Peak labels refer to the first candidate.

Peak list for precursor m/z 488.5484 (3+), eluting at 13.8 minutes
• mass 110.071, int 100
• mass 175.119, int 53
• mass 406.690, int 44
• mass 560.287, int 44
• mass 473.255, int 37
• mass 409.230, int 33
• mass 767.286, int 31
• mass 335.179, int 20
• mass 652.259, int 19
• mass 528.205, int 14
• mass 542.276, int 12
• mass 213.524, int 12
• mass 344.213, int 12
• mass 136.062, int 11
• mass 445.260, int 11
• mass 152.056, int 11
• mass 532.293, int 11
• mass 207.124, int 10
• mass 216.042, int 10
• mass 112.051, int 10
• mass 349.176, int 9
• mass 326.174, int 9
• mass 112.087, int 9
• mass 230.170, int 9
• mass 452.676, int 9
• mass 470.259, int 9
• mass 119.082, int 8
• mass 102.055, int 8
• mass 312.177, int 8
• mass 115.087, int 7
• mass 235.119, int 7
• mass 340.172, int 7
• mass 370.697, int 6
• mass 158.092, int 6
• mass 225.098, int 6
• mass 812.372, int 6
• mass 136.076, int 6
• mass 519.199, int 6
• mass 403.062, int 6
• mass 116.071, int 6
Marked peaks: 102.055 = Imm-E | 110.071 = Imm-H | 112.087 = Imm-R-NH3 | 136.076 = Imm-Y | 158.092 = y1-NH3 | 175.119 = y1 | 207.124 = PH-CO internal | 216.042 = Imm-Y(ph) | 225.098 = SH internal | 230.170 = intact tag | 235.119 = PH internal | 312.177 = y2 | 340.172 = b4-H2O++ | 344.213 = b1 | 349.176 = b4++ | 406.690 = b5++ | 409.230 = y3 | 445.260 = a2 | 452.676 = y6++ | 473.255 = b2 | 519.199 = b6-H2O++ | 528.205 = b6++ | 532.293 = a3 | 542.276 = b3-H2O | 560.287 = b3 | 652.259 = y4 | 767.286 = y5 | 812.372 = b5
Suggested sequence: (tmt)-NESHDY(ph)PHR
Reliability: near certain, 99%
Modifications: a TMT 6/10/11-plex tag on the N-terminus and phosphorylation on Y6
Calculated mass: 1462.6193 Da
Error: +2.7 ppm
Share of listed intensity explained: 82%
Bonds covered: 8 of 8
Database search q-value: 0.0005
Residues the ladder does not order: none

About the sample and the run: The analysed material came from Homo sapiens. Experimental condition: strain: patient-derived xenograft line GBM84; material: glioblastoma xenograft tumour tissue; health: glioblastoma; method: TMT10plex labelling. The sample was digested using trypsin. Fragmentation used: HCD.